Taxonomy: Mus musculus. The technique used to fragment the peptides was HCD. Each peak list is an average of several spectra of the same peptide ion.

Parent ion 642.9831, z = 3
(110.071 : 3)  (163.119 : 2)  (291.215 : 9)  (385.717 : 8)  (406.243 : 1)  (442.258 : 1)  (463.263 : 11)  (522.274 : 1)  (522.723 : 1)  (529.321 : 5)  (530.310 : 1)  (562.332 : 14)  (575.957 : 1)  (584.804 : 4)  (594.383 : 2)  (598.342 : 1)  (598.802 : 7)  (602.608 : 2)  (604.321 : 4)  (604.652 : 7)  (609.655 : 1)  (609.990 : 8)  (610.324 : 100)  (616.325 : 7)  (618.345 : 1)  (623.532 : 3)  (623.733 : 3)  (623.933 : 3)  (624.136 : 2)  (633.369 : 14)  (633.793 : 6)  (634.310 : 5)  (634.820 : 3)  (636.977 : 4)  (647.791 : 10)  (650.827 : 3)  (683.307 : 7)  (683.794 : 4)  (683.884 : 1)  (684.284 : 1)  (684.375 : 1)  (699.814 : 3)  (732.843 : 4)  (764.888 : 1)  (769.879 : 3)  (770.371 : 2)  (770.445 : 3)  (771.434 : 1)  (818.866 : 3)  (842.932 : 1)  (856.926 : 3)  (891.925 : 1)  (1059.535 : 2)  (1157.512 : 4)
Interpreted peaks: y1 +K(+144.10) 291.215; y2 +D 406.243; y3 +G 463.263; y4 +V 562.332; y5 +A 633.369; y6(2+) +H 385.717; y7(2+) +L 442.258; y8(2+) +C(+57.02) 522.274; y11(2+) +S(+79.97)ST 699.814; b3 +(+144.10)-RLD 529.321; b7(2+) 522.723; b8 +L 1157.512; b9(2+) +H 647.791; b10(2+) +A 683.307; b11(2+) +V 732.843; b13(2+) +GD 818.866; y11-98(2+) 650.827; y13-98(2+) 764.888; b4-98 598.342; b8-98 1059.535; b9-98(2+) 598.802; b13-98(2+) 769.879; prec-98(3+) 610.324; prec-18(3+) 636.977; immonium H 110.071; b13-98(2+) 13C 770.371
First choice: (+144.10)-RLDS(+79.97)STC(+57.02)LHAVGDK(+144.10)
Confidence: 0.55
Competing matches: (+144.10)-RLDSS(+79.97)TC(+57.02)LHAVGDK(+144.10) (prob. 0.35); (+144.10)-RLDSST(+79.97)C(+57.02)LHAVGDK(+144.10) (prob. 0.10)
Protein match: Glutamine--fructose-6-phosphate aminotransferase [isomerizing] 2 (Gfpt2, Q9Z2Z9) | Taxon: Mus musculus